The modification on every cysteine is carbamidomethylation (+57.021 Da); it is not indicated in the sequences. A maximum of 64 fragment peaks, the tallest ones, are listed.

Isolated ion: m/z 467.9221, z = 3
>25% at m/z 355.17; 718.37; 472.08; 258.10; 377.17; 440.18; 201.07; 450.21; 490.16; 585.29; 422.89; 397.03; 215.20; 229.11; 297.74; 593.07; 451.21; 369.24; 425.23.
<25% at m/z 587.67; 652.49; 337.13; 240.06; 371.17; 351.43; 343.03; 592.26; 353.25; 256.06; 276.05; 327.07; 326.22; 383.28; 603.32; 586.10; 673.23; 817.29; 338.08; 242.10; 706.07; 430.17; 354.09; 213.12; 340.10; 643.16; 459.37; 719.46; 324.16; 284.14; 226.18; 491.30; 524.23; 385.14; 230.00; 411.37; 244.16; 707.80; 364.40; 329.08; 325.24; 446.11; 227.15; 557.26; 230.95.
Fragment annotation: 276.05 = y2 +EK; 377.17 = y3 +T; 490.16 = y4 +L; 603.32 = y5 +L; 718.37 = y6 +D; 817.29 = y7 +V; 215.20 = b2 +DV; 472.08 = b4 +QE; 585.29 = b5 +L; 343.03 = b3 or b6++; 491.30 = y4 isotope; 586.10 = b5 isotope; 719.46 = y6 isotope
Possible identities:
#1 DVQELVDLLTEK - confident
Precursor mass error: +3.3 ppm | Matched intensity: 28% | Bond coverage: 8 of 11 | Taxon: Bacillus subtilis

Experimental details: Organism(s): Bacillus subtilis subsp. subtilis NCIB 3610 = ATCC 6051 = DSM 10. Sample conditions: strain: NCIB 3610; material: pellicle biofilm cells; time: 32 h. Peptides were generated by digestion with trypsin. Fragmentation used: HCD. Fragments were measured at unit resolution, so match them within 0.5 m/z.